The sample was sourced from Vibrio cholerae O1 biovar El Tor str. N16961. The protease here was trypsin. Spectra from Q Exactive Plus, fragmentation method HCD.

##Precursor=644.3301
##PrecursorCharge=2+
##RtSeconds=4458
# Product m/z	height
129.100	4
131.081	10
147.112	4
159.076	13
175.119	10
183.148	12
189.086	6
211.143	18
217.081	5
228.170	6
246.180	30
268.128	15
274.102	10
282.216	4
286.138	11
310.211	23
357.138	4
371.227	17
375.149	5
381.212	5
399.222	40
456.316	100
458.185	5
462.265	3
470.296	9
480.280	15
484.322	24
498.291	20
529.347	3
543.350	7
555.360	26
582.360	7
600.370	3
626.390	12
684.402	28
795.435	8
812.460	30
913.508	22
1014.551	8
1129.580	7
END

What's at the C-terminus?
R (arginine).

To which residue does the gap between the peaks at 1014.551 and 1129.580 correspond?
The interval measures 115.029 and matches aspartate (D), residue mass 115.027.

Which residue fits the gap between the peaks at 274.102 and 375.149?
Taking the difference yields 101.047, in agreement with threonine (T), residue mass 101.048.

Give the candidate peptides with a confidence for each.
1) SADTTQEAPLVR - confident, 99%

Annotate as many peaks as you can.
  131.081 a2
  159.076 b2
  175.119 y1
  274.102 b3
  310.211 PLV internal
  357.138 b4-H2O
  375.149 b4
  458.185 b5-H2O
  484.322 y4
  555.360 y5
  684.402 y6
  795.435 y7-NH3
  812.460 y7
  913.508 y8
  1014.551 y9
  1129.580 y10

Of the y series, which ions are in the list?
y1, y4, y5, y6, y7, y8, y9 and y10.

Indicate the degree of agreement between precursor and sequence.
Theoretical m/z = 644.3306, thus error = -0.8 ppm.